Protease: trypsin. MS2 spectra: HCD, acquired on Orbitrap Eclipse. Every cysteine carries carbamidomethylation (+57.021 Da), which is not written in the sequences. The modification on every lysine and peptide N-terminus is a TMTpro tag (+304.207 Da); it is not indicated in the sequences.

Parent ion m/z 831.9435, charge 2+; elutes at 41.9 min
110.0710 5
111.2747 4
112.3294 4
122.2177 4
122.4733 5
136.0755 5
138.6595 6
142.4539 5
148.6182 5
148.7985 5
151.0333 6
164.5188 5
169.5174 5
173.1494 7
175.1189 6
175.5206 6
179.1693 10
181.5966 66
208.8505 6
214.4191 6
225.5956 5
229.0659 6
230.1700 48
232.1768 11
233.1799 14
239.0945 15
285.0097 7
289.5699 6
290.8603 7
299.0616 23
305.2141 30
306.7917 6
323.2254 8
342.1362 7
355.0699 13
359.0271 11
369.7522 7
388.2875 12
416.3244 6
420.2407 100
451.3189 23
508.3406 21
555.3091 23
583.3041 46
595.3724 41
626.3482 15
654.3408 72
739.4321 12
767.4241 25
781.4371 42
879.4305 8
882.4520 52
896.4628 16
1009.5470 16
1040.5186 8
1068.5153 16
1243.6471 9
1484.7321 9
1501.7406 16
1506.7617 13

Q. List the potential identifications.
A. DYALDGESGK
Match confidence: 99%

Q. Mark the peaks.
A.
451.3189 y1
508.3406 y2
595.3724 y3
781.4371 y5
896.4628 y6
1009.5470 y7
1243.6471 y9
420.2407 b1
583.3041 b2
654.3408 b3
767.4241 b4
882.4520 b5
1068.5153 b7
879.4305 y6-NH3
555.3091 a2
626.3482 a3
739.4321 a4
1040.5186 a7
136.0755 imm(Y)
305.2141 cleaved tag

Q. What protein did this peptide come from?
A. Signal recognition particle subunit SRP68 (Srp68, Q8BMA6), residues 362 to 371.

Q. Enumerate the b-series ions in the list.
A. b1, b2, b3, b4, b5 and b7.

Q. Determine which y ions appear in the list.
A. y1, y2, y3, y5, y6, y7 and y9.